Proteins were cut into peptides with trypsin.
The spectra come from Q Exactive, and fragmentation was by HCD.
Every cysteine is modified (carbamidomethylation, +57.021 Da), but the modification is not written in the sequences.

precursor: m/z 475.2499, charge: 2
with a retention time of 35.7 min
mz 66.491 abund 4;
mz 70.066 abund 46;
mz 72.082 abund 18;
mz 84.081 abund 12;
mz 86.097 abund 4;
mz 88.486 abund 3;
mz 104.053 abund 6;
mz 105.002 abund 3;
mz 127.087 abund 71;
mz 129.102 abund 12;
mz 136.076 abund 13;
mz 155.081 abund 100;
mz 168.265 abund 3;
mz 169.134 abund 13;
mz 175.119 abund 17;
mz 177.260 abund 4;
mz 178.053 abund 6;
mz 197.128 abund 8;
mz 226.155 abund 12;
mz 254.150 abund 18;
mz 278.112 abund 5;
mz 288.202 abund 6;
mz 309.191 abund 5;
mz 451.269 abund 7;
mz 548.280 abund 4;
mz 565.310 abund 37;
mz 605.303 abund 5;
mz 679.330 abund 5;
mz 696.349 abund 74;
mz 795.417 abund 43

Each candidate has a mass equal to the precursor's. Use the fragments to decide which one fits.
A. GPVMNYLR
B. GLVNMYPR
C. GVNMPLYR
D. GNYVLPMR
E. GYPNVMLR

Candidate A: GPVMNYLR. How many b and y ions does each candidate match? 8 for A, 1 for B, 2 for C, 1 for D and 2 for E.

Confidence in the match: high
Ion assignments: 155.081: b2, 696.349: y5, 127.087: a2, 70.066: immonium P, 795.417: y6, 565.310: y4, 72.082: immonium V, 254.150: b3, 175.119: y1, 136.076: immonium Y, 169.134: int. PV-28, 226.155: a3, 197.128: int. PV, 451.269: y3, 288.202: y2, 104.053: immonium M, 278.112: int. NY, 548.280: y4-17, 86.097: immonium L/I